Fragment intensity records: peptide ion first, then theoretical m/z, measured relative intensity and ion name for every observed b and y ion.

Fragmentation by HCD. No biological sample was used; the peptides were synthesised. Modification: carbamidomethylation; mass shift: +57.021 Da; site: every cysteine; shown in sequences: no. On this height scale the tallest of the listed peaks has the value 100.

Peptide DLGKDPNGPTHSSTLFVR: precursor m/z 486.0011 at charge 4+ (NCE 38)
175.1190 100 y1
229.1183 17 b2
274.1874 18 y2
286.1397 5 b3
405.2294 3 y7^2
414.2347 7 b4
421.2558 50 y3
473.7589 19 y8^2
529.2617 13 b5
534.3398 14 y4
572.8091 9 y10^2
601.3198 29 y11^2
626.3144 8 b6
635.3875 16 y5
658.3413 11 y12^2
706.8677 31 y13^2
722.4196 29 y6
764.3812 9 y14^2
809.4516 48 y7
946.5105 18 y8
1047.5582 7 y9
1144.6110 5 y10
1201.6324 5 y11

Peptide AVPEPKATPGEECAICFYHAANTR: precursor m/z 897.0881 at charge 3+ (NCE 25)
171.1128 19 b2
175.1190 19 y1
335.1750 27 y6^2
390.2096 15 y3
397.2082 16 b4
416.7067 15 y7^2
461.2467 28 y4
490.2408 14 y8^2
532.2838 58 y5
570.2562 41 y9^2
626.7982 30 y10^2
669.3427 69 y6
683.8190 14 b13^2
693.3930 13 b7
719.3376 20 b14^2
775.8796 14 b15^2
832.4060 41 y7
855.8949 16 b16^2
948.4118 89 y16^2
979.4744 37 y8
998.9357 22 y17^2
1034.4542 34 y18^2
1079.4902 35 b19^2
1098.5017 15 y19^2
1139.5051 97 y9
1147.0281 100 y20^2
1211.5493 14 y21^2
1252.5891 33 y10
1260.0757 80 y22^2

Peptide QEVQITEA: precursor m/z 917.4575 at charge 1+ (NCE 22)
258.1085 5 b2
320.1452 5 y3
357.1768 17 b3
433.2293 5 y4
485.2354 49 b4
561.2878 29 y5
598.3195 100 b5
660.3563 12 y6
699.3672 46 b6
828.4098 53 b7

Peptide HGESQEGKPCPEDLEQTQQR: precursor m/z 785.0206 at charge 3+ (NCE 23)
195.0876 24 b2
324.1302 10 b3
539.2208 8 b5
555.7353 17 b10^2
622.2993 7 y10^2
668.2634 18 b6
668.7830 9 b12^2
702.3146 6 y11^2
726.2964 52 b13^2
750.8410 100 y12^2
782.8384 10 b14^2
789.3849 10 y6
843.3992 34 y14^2
847.3597 17 b15^2
853.3799 35 b8
902.4690 27 y7
907.9205 7 y15^2
971.9498 9 y16^2
1015.4658 20 y17^2
1079.9871 18 y18^2
1108.4978 66 y19^2
1243.5913 10 y10

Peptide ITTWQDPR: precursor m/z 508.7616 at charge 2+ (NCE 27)
175.1190 2 y1
215.1390 17 b2
272.1717 100 y2
316.1867 1 b3
351.1719 3 y5^2
387.1987 3 y3
401.6957 5 y6^2
452.2196 2 y7^2
502.2660 1 b4
515.2573 14 y4
630.3246 1 b5
701.3365 18 y5
745.3515 5 b6
802.3842 42 y6
903.4319 16 y7

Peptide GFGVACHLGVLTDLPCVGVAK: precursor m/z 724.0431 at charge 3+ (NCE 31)
147.1128 3 y1
205.0972 12 b2
218.1499 6 y2
262.1186 16 b3
317.2183 2 y3
361.1870 6 b4
365.6995 36 y7^2
374.2398 10 y4
422.2415 6 y8^2
432.2242 2 b5
450.2133 1 b9^2
473.3082 6 y5
499.7475 3 b10^2
556.2895 4 b11^2
586.8208 1 y11^2
606.8134 3 b12^2
633.3389 7 y6
664.3268 8 b13^2
720.8688 1 b14^2
729.3137 2 b7
730.3916 100 y7
789.9373 3 y15^2
842.3978 5 b8
843.4757 14 y8
869.9526 3 y16^2
899.4193 7 b9
905.4711 10 y17^2
927.4555 1 b18^2
955.0053 2 y18^2
958.5026 18 y9
983.5161 16 y19^2
998.4877 23 b10
1012.5082 2 b20^2
1059.5503 19 y10
1111.5717 8 b11
1172.6344 6 y11
1327.6464 8 b13
1440.7303 4 b14

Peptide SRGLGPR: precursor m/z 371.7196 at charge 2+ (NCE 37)
175.1190 100 y1
244.1404 11 b2
272.1717 12 y2
301.1619 10 b3
328.2036 5 y6^2
329.1932 25 y3
414.2459 6 b4
442.2773 13 y4
471.2674 74 b5
499.2987 77 y5
568.3202 4 b6

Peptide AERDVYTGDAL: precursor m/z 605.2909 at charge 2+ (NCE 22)
132.1019 21 y1
203.1390 35 y2
318.1660 5 y3
375.1874 10 y4
418.2009 5 b7^2
476.2351 20 y5
504.2251 100 b9^2
539.7437 94 b10^2
571.2834 24 b5
639.2985 10 y6
734.3468 47 b6
835.3945 27 b7
892.4159 12 b8
1007.4429 69 b9
1009.4949 4 y9
1078.4800 51 b10

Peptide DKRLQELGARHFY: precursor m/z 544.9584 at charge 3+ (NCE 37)
182.0812 29 y1
200.6188 2 b3^2
244.1292 2 b2
321.1901 6 b5^2
329.1496 20 y2
347.1770 1 y5^2
375.6877 6 y6^2
385.7114 8 b6^2
400.2303 9 b3
432.2298 6 y7^2
442.2534 5 b7^2
466.2085 9 y3
506.2827 1 b9^2
513.3143 6 b4
584.3333 68 b10^2
622.3096 9 y4
641.3729 13 b5
652.8627 42 b11^2
693.3467 11 y5
695.3729 10 y11^2
726.3969 8 b12^2
750.3682 100 y6
770.4155 27 b6
863.4523 22 y7
883.4996 2 b7
940.5211 2 b8
992.4948 8 y8
1011.5582 3 b9
1167.6593 2 b10

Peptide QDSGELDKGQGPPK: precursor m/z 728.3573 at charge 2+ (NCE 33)
147.1128 25 y1
244.0928 38 b2
244.1656 34 y2
331.1248 21 b3
341.2183 29 y3
398.2398 41 y4
470.2665 14 y9^2
583.3198 46 y6
606.8146 100 y12^2
630.2729 16 b6
711.4148 46 y7
826.4418 59 y8
939.5258 38 y9
1115.4963 20 b11
1212.6219 26 y12

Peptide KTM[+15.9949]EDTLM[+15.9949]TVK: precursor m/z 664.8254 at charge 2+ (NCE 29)
147.1128 76 y1
230.1499 32 b2
246.1812 39 y2
347.2289 41 y3
377.1853 11 b3
418.1969 10 b7^2
491.7146 40 b8^2
494.2643 28 y4
506.2279 14 b4
542.2385 24 b9^2
550.2542 15 y9^2
621.2549 37 b5
708.3961 48 y6
722.3026 8 b6
823.4230 35 y7
835.3866 56 b7
952.4656 54 y8
982.4220 36 b8
1083.4697 32 b9
1099.5010 58 y9
1182.5381 46 b10
1200.5487 100 y10

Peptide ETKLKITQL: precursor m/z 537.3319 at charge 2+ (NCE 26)
231.0975 22 b2
260.1605 45 y2
359.1925 8 b3
361.2082 39 y3
422.2867 60 y7^2
471.7846 72 b8^2
472.2766 57 b4
472.8106 100 y8^2
474.2922 16 y4
600.3715 11 b5
602.3872 54 y5
713.4556 32 b6
715.4713 88 y6
814.5033 30 b7
843.5662 48 y7
942.5618 20 b8

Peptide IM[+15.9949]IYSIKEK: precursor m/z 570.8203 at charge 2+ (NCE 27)
147.1128 7 y1
261.1267 62 b2
276.1554 7 y2
374.2108 17 b3
404.2504 9 y3
440.7606 3 y7^2
497.7675 1 b8^2
514.2783 47 y8^2
517.3344 4 y4
537.2741 3 b4
604.3665 20 y5
624.3062 2 b5
737.3902 1 b6
767.4298 48 y6
865.4852 1 b7
880.5139 100 y7
994.5278 3 b8
1027.5492 12 y8